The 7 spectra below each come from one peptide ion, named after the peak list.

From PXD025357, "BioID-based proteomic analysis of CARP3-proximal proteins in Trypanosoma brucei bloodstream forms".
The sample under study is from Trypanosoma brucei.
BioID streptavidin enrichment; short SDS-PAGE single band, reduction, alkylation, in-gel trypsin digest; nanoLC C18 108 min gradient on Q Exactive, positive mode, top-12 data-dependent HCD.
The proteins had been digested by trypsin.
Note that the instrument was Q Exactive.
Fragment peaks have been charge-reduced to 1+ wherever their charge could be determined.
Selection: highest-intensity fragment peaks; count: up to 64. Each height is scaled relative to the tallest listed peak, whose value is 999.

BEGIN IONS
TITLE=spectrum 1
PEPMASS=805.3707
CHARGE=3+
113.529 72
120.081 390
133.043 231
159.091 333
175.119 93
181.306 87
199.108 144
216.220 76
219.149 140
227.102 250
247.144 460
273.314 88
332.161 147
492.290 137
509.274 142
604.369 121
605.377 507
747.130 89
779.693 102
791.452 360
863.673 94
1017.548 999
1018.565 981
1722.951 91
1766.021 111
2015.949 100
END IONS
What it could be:
- VFIMDNC[Carbamidomethyl]EDLC[Carbamidomethyl]PEWLGFLR (prob. 90%)
Marked peaks: immonium F = 120.081; immonium C(cam) = 133.043; immonium W = 159.091; y1 = 175.119; PE-CO internal = 199.108; a2 = 219.149; PE internal = 227.102; b2 = 247.144; y4 = 492.290; y8 2+ = 509.274; y5 = 605.377; y6 = 791.452; y8 = 1017.548

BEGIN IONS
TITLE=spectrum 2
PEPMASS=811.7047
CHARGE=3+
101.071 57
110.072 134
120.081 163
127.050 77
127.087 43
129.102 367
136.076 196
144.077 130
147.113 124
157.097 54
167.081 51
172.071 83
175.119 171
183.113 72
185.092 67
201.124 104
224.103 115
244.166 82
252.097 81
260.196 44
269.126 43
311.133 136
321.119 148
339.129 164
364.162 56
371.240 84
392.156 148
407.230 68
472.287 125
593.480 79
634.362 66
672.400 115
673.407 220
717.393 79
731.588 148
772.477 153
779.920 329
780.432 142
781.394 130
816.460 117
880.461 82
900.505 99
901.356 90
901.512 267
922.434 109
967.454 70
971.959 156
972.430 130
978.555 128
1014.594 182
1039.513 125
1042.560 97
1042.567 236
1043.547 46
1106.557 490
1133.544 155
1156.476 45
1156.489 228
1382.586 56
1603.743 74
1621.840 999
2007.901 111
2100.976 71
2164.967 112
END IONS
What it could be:
- NGPSAFQQHMNDPEVM[Oxidation]NLM[Oxidation]LK (prob. 99%)
Marked peaks: immonium Q = 101.071; immonium H = 110.072; immonium F = 120.081; y1-H2O = 129.102; a2 = 144.077; y1 = 147.113; b2 = 172.071; b3-NH3 = 252.097; y2 = 260.196; b3 = 269.126; b4-NH3 = 339.129; y3 = 407.230; y5 = 634.362; y6-CH4SO = 717.393; y6 = 781.394; y7-CH4SO = 816.460; y7 = 880.461; y9-CH4SO = 1042.560; y9 = 1106.557; y13 = 1603.743; y18-CH4SO = 2100.976; y18 = 2164.967

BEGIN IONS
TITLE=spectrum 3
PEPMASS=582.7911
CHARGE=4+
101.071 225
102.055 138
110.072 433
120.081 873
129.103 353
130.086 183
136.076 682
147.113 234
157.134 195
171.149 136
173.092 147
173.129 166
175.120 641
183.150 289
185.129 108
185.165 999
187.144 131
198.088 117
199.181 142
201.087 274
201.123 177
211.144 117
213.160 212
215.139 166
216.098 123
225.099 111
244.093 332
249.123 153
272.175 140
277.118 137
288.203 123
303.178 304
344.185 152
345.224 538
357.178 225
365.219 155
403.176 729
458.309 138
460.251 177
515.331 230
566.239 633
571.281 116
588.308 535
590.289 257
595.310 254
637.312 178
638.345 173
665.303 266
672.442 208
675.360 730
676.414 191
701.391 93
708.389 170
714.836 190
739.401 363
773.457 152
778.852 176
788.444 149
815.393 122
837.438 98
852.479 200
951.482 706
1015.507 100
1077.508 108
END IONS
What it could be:
- RMDYVPEVSHVDQAIQDGIR (prob. 99%)
Marked peaks: immonium Q = 101.071; immonium E = 102.055; immonium H = 110.072; immonium Y = 136.076; y1 = 175.120; y2 = 288.203; y3 = 345.224; IQD internal = 357.178; b3 = 403.176; y4 = 460.251; b4 = 566.239; y5-NH3 = 571.281; y5 = 588.308; a5 = 637.312; b5 = 665.303; y6 = 701.391; b12 2+ = 714.836; b13 2+ = 778.852; y9 = 1015.507; b9 = 1077.508

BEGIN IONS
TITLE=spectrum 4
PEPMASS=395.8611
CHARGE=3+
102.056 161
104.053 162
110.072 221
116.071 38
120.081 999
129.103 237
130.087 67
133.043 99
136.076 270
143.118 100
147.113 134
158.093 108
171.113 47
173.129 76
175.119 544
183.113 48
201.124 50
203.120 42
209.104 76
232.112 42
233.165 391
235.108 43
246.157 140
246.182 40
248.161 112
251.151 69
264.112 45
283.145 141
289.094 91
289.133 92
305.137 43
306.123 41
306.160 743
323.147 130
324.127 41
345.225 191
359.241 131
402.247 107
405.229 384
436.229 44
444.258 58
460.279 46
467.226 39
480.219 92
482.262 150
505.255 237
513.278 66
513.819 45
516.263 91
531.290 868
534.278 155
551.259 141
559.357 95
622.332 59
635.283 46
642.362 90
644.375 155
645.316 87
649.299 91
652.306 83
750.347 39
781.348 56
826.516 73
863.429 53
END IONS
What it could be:
- NAHLTDEVMR (prob. 99%)
Marked peaks: immonium E = 102.056; immonium M = 104.053; immonium H = 110.072; a2 = 158.093; y1 = 175.119; y3 2+ = 203.120; y2-NH3 = 289.133; b3-H2O = 305.137; b3-NH3 = 306.123; y2 = 306.160; b3 = 323.147; y3 = 405.229; b4 = 436.229; HLTD internal = 467.226; y4-H2O = 516.263; b6-NH3 = 635.283; y5 = 649.299; b6 = 652.306; y6 = 750.347; b7 = 781.348; y7 = 863.429

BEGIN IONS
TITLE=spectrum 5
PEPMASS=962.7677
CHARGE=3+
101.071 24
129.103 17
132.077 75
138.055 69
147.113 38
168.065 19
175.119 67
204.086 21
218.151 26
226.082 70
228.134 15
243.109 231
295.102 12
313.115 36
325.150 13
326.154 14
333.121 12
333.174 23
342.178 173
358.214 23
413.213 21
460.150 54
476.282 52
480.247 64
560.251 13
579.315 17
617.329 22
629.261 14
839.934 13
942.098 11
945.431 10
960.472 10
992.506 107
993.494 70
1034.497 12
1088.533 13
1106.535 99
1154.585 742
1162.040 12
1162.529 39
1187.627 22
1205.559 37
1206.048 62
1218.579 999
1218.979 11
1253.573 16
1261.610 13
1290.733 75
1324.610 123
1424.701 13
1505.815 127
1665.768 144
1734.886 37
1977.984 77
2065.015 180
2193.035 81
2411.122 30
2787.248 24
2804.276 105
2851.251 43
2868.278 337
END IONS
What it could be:
- QSNM[Oxidation]SEESGGEGGDTNPLEHVGVVERR (prob. 90%)
Marked peaks: a1 = 101.071; y1 = 175.119; b3-NH3 = 313.115; y6 2+ = 358.214; b4-NH3 = 460.150; y8 2+ = 476.282; y21-H2O 2+ = 1088.533; y22 2+ = 1162.040; y23 2+ = 1205.559; y11 = 1290.733; y13 = 1505.815; y16 = 1734.886; y19 = 1977.984; y20 = 2065.015

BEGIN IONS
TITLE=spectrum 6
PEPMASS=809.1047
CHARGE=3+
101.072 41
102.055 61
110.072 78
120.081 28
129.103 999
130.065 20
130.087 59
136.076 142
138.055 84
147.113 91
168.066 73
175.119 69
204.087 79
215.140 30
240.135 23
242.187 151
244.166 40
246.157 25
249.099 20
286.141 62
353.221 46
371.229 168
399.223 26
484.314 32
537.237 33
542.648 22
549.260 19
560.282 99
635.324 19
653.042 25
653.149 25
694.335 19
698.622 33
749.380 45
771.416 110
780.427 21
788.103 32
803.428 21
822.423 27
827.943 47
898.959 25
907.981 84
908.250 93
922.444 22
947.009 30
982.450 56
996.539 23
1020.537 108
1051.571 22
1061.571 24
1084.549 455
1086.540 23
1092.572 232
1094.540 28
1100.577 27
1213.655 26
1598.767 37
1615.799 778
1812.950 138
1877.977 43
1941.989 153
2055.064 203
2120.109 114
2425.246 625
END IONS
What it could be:
- LKELEGTSIELKPTHIVM[Oxidation]NEK (prob. 99%)
Marked peaks: immonium E = 102.055; immonium H = 110.072; y1-H2O = 129.103; y1-NH3 = 130.087; y1 = 147.113; b2 = 242.187; b3-H2O = 353.221; b3 = 371.229; b4 = 484.314; y4 = 537.237; y6 = 749.380; b7 = 771.416; precursor-NH3 3+ = 803.428; y14 2+ = 827.943; y9 = 1084.549; y19 2+ = 1092.572; b10 = 1100.577; b11 = 1213.655; y16 = 1812.950; y17 = 1941.989; y18 = 2055.064; y19-CH4SO = 2120.109

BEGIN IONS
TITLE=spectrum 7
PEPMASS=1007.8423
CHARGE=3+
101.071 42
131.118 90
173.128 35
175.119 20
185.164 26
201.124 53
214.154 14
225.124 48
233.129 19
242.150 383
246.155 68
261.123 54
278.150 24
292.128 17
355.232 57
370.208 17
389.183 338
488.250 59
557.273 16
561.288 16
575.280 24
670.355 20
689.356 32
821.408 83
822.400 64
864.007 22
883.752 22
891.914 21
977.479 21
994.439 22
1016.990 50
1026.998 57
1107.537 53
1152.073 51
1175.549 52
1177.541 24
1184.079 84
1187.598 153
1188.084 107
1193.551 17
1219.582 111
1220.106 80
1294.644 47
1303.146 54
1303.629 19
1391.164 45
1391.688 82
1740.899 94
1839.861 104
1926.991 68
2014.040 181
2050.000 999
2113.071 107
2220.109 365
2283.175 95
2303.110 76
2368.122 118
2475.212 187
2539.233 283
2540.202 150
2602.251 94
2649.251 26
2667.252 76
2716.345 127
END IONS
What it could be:
- LQLQTAM[Oxidation]GLPLGFRQEDISMSGASVEAR (prob. 90%)
Marked peaks: immonium Q = 101.071; IS-CO internal = 173.128; y1 = 175.119; IS internal = 201.124; a2 = 214.154; b2-NH3 = 225.124; b2 = 242.150; y2 = 246.155; b3 = 355.232; QLQ internal = 370.208; AM[Oxidation]GL internal = 389.183; y7 = 689.356; y16 2+ = 891.914; y19-NH3 2+ = 1016.990; y11 = 1107.537; y22-CH4SO 2+ = 1152.073; y22-NH3 2+ = 1175.549; y22 2+ = 1184.079; y23-CH4SO 2+ = 1187.598; y23 2+ = 1219.582; y17 = 1839.861; y19 = 2050.000; y21 = 2220.109; y24-CH4SO = 2475.212; y24 = 2539.233; y25-H2O = 2649.251; y25 = 2667.252